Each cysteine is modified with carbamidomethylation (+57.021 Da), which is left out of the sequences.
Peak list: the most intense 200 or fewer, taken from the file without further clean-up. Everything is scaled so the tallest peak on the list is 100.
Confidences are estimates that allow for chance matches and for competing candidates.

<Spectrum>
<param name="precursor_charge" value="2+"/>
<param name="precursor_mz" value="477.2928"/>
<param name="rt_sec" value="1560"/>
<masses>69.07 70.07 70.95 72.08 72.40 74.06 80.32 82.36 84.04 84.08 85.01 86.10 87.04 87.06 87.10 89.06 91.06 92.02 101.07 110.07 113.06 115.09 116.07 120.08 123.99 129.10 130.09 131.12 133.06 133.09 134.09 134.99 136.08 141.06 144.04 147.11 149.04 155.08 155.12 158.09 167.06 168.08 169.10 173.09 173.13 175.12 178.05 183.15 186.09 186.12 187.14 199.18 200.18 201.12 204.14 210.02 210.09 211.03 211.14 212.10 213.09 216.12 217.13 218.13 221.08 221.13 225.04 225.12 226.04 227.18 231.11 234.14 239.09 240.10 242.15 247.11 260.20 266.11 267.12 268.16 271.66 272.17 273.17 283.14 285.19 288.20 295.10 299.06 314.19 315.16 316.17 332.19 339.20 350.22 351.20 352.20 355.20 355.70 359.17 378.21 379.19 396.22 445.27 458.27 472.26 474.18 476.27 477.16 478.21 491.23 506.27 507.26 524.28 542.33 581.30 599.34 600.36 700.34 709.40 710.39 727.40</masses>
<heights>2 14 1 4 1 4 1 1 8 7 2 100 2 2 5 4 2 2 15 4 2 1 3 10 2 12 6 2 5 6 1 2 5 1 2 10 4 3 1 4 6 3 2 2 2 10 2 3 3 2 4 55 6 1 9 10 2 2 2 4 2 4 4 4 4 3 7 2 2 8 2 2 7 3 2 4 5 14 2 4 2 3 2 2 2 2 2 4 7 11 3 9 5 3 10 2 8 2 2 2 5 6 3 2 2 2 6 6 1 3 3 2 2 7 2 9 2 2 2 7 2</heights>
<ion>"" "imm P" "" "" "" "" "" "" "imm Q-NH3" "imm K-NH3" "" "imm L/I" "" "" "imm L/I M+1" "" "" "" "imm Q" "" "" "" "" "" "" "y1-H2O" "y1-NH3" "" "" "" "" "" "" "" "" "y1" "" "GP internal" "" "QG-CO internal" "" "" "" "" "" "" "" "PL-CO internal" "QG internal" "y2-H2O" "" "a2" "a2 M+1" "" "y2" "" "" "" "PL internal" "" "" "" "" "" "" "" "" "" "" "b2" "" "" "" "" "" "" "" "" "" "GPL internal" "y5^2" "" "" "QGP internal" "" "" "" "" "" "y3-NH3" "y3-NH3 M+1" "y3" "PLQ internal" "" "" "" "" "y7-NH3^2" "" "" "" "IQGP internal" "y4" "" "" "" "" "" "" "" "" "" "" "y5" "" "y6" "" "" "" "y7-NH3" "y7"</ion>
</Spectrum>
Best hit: LIQGPLQGK (very strong, 99%)
PTMs: none
Chemical formula: C43H76N12O12
Error: +0.5 ppm
Intensity explained: 54%
From protein: HECT-type E3 ubiquitin transferase (Herc1, E9PZP8)
Protein positions: 503-511

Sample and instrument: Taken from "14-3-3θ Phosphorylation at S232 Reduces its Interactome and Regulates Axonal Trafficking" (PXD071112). Sample species: Mus musculus. Sample details: material: cerebral cortex; genotype: 14-3-3θ S232A knock-in; sex: male; time: 3 months of age; extract: anti-14-3-3θ immunoprecipitation. For digestion, trypsin was used. Precursors were fragmented using HCD; instrument: LTQ Orbitrap Velos.